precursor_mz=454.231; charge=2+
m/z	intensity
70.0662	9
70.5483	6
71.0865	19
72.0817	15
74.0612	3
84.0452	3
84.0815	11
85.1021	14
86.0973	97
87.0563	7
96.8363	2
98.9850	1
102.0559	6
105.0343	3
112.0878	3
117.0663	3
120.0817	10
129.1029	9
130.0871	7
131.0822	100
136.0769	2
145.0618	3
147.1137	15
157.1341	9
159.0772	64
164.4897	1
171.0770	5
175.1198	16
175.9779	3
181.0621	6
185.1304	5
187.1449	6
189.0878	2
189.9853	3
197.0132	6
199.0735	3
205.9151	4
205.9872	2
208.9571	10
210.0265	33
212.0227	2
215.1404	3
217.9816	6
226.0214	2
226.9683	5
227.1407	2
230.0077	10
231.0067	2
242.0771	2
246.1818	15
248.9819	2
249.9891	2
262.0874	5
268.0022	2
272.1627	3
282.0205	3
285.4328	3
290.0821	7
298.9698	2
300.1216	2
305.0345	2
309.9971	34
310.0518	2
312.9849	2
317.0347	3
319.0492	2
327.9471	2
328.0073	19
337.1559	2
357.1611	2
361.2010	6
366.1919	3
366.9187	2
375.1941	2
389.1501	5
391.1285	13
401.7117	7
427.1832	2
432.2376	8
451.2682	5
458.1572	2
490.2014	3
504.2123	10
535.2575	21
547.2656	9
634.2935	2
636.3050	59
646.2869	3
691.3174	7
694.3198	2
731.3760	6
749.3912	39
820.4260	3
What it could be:
* SALTC(+57.02)EVK - very high
Modified residues: carbamidomethylation on C5
Theoretical neutral mass: 906.4481 Da
Matched intensity: 62%
Bonds covered: 6 of 7
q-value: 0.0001
Peak assignments:
y1	147.1137
y2	246.1818
y4	535.2575
y5	636.3050
y6	749.3912
y6 2+	375.1941
y7	820.4260
b2	159.0772
b3	272.1627
y1-H2O	129.1029
y1-NH3	130.0871
y6-H2O	731.3760
y6-H2O 2+	366.1919
y7-H2O 2+	401.7117
a2	131.0822
internal AL-CO	157.1341
internal AL	185.1304
internal LT-CO	187.1449
internal LT	215.1404
internal TC(+57.02)	262.0874
internal C(+57.02)E	290.0821
internal C(+57.02)EV	389.1501
internal TC(+57.02)E	391.1285
internal TC(+57.02)EV	490.2014
internal LTC(+57.02)E	504.2123
imm V	72.0817
imm T	74.0612
imm E-H2O	84.0452
imm K-NH3	84.0815
imm L/I	86.0973
imm E	102.0559
Probably mixed in: ESGSDAWR, 2+, precursor 454.20. Ions: y1 175.1198, y2 361.2010, y3 432.2376, y4 547.2656, y5 634.2935, y6 691.3174

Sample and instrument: Proteolysis: trypsin. The instrument used was Q Exactive.